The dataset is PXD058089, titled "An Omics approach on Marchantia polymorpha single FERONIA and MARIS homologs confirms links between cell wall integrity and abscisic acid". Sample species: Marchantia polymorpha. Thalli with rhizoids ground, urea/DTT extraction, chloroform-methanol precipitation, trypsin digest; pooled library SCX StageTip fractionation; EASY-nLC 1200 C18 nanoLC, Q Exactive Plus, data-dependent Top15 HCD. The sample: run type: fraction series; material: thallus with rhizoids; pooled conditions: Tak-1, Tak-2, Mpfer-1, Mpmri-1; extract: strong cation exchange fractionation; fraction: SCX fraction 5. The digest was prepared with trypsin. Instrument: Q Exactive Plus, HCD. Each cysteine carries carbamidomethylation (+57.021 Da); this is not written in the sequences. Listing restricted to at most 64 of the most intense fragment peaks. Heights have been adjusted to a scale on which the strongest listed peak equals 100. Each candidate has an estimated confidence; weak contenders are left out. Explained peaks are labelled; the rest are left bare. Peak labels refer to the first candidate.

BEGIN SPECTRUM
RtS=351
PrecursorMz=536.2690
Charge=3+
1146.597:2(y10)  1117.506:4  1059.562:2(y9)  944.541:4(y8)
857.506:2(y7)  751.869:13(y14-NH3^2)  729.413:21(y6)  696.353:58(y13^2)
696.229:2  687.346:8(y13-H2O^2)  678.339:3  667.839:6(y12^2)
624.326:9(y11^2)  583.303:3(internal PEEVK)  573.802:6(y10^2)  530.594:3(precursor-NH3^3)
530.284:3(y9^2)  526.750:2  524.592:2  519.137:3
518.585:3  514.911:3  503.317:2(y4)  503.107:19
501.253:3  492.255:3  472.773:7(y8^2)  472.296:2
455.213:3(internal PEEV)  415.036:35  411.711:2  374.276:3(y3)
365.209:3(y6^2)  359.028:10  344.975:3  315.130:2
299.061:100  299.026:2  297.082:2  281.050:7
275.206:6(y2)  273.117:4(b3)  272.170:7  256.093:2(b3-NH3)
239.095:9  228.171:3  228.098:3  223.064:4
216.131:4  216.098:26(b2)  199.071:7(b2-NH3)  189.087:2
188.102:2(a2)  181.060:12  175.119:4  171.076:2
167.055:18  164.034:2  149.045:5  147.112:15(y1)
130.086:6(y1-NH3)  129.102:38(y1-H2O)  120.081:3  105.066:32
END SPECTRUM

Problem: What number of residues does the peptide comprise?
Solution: Residue count: 15.

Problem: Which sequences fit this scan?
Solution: {"SQGSTSDSKPEEVKK": 0.99}

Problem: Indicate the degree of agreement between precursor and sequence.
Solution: The m/z calculates to 536.2688, so the error is +0.4 ppm.

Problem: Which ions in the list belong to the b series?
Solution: b2 and b3.

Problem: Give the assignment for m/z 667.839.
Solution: The ion observed at m/z 667.839 is y12^2. It represents the last 12 residues (STSDSKPEEVKK), charge 2+.